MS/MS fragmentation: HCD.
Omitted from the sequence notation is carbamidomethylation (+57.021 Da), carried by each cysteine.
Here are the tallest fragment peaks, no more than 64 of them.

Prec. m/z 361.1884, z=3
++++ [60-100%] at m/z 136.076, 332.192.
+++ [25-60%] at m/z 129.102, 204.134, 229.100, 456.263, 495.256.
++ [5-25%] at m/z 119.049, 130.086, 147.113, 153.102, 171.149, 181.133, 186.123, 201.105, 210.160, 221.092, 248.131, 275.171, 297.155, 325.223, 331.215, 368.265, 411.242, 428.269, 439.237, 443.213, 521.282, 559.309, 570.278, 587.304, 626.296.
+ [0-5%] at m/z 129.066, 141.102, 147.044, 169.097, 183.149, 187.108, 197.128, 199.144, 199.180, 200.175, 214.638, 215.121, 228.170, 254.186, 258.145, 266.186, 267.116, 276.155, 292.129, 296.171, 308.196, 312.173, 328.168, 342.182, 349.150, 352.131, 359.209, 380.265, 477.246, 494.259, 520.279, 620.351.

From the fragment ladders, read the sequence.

Precursor: m/z 361.1884; charge: 3+; neutral mass: 1080.543 Da.

y fragments, read from the C-terminus, starting with one water and one proton (19.018):
y1 147.113: +128.095 = K
y2 204.134: +57.021 = G
y3 275.171: +71.037 = A
y4 332.192: +57.021 = G
y5 495.256: +163.064 = Y
y6 626.296: +131.040 = M
Difference between MH+ and the last y ion: 455.25 = residues left unassigned

b series read N-terminus first; origin at a proton (1.007):
b2 228.170: +227.163 = possibly K + V (order not shown)
b3 325.223: +97.053 = P
b4 456.263: +131.040 = M
b5 587.304: +131.041 = M

That gives (227.163 Da)PMMYGAGK; these steps do not settle the rest.

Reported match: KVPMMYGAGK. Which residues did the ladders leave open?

- KV: calculated 227.163, observed 227.163
Its calculated mass is 1080.546 Da, and the precursor gives 1080.543.

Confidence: 0.99
Explained peaks: 147.113: y1, 204.134: y2, 275.171: y3, 332.192: y4, 495.256: y5, 248.131: y5++, 626.296: y6, 228.170: b2, 325.223: b3, 456.263: b4, 587.304: b5, 129.102: y1-H2O, 130.086: y1-NH3, 186.123: y2-H2O, 187.108: y2-NH3, 258.145: y3-NH3, 210.160: b2-H2O, 308.196: b3-NH3, 439.237: b4-NH3, 570.278: b5-NH3, 200.175: a2, 428.269: a4, 559.309: a5, 129.066: GA internal, 197.128: VP internal, 201.105: PM-CO internal, 221.092: YG internal, 229.100: PM internal, 292.129: YGA internal, 328.168: VPM internal, 349.150: YGAG internal, 352.131: MYG internal, 136.076: imm(Y)